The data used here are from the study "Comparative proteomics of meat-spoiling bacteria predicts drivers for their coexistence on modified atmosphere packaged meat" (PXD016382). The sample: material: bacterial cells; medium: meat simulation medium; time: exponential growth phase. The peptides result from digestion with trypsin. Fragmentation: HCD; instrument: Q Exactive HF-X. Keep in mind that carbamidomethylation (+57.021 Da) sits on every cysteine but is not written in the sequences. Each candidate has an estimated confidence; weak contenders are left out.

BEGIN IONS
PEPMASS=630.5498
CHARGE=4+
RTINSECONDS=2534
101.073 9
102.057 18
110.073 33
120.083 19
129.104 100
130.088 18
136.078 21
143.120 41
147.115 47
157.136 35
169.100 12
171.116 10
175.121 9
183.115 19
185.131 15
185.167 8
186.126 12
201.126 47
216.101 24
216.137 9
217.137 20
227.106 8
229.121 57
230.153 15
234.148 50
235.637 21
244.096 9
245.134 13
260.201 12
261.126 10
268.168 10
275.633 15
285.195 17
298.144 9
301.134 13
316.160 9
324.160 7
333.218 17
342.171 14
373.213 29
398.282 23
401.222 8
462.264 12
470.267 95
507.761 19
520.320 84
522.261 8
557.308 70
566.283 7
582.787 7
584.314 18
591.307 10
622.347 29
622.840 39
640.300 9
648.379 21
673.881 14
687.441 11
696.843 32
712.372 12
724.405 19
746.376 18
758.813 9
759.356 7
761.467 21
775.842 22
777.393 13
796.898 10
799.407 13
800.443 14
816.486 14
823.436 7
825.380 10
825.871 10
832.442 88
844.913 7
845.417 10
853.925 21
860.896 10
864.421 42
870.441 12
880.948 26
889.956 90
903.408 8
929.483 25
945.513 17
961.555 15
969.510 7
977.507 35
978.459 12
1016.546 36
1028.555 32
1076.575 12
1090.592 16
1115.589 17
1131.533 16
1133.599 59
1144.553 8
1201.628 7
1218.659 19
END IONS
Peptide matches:
1. NEYHYEATYLHEVASGANPPEK - fairly high
Modified residues: none
Elemental formula: C112H159N29O38
Bonds covered: 9 of 21
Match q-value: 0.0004
Stretches of unproven order: N1-E2, Y3-E12, G16-A17, P20-E21
Fragment annotation: 102.057 (immonium E), 110.073 (immonium H), 129.104 (y1-H2O), 130.088 (y1-NH3), 136.078 (immonium Y), 147.115 (y1), 216.101 (a2), 235.637 (y4 2+), 244.096 (b2), 373.213 (y3), 470.267 (y4), 584.314 (y5), 712.372 (y7), 775.842 (b12 2+), 799.407 (y8), 825.380 (b13 2+), 860.896 (b14 2+), 870.441 (y9), 969.510 (y10)
Likely interfering peptide: KGVLSWEEVSK, charge 2, m/z 631.35; its peaks: 186.126 (b2), 234.148 (y2), 285.195 (b3), 333.218 (y3), 398.282 (b4), 462.264 (y4), 591.307 (y5), 777.393 (y6), 800.443 (b7), 864.421 (y7), 929.483 (b8), 977.507 (y8), 1028.555 (b9), 1076.575 (y9), 1115.589 (b10), 1133.599 (y10)